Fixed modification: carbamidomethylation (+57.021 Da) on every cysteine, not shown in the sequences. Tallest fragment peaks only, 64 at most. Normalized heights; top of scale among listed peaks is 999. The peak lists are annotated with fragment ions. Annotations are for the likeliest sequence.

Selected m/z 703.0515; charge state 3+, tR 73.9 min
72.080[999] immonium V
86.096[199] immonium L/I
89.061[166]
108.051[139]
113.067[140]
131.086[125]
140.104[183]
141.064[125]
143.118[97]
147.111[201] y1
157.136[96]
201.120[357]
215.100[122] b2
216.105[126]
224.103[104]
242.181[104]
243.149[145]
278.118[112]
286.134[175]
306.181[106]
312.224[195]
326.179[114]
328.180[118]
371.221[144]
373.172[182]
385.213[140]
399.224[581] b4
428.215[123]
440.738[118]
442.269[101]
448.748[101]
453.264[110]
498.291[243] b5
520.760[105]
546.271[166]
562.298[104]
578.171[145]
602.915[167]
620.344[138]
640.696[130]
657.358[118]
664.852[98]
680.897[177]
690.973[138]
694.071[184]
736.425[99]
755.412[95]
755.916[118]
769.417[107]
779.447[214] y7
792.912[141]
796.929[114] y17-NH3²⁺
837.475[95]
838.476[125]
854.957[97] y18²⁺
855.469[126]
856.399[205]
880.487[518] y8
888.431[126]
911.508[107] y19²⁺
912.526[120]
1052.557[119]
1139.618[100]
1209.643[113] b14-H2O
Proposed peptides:
  VDALVSGIGTGGTVTGAGK(+43.01)YLK, 0.25
  VDALVSGIGTGGTVTGAGKYLK(+43.01), 0.15
Observed mass: 2106.133 Da

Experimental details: The biological material was derived from Morus alba. The digest was prepared with trypsin. Measured on 6550 iFunnel Q-TOF LC/MS (CID).